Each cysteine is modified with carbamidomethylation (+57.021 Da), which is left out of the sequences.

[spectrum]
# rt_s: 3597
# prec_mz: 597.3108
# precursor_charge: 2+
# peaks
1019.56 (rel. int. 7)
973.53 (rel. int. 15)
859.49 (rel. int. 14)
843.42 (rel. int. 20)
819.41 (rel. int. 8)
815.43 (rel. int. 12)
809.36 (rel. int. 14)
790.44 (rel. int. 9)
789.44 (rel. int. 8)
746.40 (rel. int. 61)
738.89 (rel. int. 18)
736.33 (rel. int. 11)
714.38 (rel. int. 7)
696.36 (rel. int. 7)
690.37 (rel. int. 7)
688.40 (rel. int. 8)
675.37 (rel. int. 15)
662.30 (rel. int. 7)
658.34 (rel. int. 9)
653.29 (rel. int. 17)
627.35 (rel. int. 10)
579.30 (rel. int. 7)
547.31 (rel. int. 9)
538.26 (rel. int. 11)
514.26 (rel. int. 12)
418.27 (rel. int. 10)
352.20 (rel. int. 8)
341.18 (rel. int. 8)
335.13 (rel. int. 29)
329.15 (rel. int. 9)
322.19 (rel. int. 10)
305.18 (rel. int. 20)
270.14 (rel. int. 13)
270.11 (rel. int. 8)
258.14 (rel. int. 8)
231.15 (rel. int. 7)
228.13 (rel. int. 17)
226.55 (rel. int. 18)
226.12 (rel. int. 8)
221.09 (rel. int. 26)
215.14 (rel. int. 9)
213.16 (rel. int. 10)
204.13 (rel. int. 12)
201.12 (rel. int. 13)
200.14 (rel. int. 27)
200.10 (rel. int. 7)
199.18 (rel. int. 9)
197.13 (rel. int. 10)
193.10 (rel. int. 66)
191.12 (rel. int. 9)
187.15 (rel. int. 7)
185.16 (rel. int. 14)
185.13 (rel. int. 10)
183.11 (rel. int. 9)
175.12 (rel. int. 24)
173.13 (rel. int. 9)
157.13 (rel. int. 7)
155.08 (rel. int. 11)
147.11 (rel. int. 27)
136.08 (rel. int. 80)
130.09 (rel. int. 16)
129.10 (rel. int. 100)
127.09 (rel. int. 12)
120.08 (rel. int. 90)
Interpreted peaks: {"y1": 147.11, "y2": 204.13, "y3": 305.18, "y4": 418.27, "y5": 547.31, "y6": 675.37, "y7": 746.40, "y8": 859.49, "y9": 973.53, "b2": 221.09, "b3": 335.13, "y1-H2O": 129.10, "y1-NH3": 130.09, "y6-NH3": 658.34, "a2": 193.10, "int AQE": 329.15, "imm Y": 136.08}
Putative IDs:
  GYNIAQELTGK | high, 99%
Mods: none
Molecular formula: C52H84N14O18
Monoisotopic mass: 1192.6088 Da
Error: -1.5 ppm
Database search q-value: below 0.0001
Protein: Thioredoxin reductase (Ferpe_0870, H9UBU1)
Protein's organism: Fervidobacterium pennivorans
Measured neutral mass: 1192.607 Da
Termini: one end was not made by the enzyme

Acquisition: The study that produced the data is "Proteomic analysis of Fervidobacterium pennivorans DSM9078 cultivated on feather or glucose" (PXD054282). The sample was sourced from Fervidobacterium pennivorans DSM 9078. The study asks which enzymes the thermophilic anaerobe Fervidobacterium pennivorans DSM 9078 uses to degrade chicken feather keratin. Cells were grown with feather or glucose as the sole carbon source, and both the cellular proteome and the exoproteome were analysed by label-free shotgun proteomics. Sample conditions: strain: DSM 9078; genome: CP003260. The protein sample was treated with trypsin for digestion. Data were collected on Orbitrap Exploris 480.